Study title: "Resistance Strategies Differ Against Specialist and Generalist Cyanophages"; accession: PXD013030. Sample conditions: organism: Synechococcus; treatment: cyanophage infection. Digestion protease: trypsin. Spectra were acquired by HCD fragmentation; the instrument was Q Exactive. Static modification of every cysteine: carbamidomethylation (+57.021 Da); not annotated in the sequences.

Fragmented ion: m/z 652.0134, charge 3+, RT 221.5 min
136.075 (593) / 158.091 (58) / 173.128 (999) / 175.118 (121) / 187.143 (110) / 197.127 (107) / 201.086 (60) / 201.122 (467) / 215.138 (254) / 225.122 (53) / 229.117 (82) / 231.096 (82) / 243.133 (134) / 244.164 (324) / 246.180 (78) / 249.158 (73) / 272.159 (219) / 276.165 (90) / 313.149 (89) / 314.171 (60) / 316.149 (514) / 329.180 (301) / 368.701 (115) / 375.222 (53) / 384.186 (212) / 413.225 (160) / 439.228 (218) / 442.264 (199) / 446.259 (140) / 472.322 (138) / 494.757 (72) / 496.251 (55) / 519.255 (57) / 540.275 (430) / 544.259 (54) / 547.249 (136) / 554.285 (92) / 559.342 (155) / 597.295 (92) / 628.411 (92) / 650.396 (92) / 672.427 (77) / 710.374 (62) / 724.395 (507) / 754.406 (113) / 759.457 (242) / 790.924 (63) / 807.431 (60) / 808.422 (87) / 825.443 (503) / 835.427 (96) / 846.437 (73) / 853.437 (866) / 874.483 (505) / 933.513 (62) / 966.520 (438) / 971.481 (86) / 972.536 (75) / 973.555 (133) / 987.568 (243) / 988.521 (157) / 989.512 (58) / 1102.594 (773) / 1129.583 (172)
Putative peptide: no reliable match